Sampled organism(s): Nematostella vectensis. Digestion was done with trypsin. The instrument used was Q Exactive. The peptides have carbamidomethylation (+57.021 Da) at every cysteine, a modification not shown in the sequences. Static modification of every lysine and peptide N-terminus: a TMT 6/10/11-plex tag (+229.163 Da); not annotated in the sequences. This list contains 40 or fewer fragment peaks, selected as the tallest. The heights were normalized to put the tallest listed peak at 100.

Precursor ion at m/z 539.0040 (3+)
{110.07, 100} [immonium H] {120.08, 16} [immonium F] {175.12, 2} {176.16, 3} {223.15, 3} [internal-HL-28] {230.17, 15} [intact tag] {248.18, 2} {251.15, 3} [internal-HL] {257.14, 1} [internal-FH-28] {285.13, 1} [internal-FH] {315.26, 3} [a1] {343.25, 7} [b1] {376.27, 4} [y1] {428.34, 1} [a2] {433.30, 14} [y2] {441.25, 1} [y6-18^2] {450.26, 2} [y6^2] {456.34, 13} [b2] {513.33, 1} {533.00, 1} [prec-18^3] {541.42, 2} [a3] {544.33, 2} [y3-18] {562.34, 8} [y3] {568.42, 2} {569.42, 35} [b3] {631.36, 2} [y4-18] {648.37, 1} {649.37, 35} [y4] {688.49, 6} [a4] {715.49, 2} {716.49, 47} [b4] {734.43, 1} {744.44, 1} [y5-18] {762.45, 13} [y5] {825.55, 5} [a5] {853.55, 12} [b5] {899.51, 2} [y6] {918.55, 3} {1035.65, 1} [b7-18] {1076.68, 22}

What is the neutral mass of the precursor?
1613.990 Da, calculated as (m/z − 1.00728) × 3.

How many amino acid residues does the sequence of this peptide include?
The peptide is 10 residues long.

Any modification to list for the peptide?
None.

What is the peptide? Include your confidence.
LLLFHLSEGK, 99%

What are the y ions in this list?
y1, y2, y3, y4, y5 and y6.

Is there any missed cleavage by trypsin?
There are none.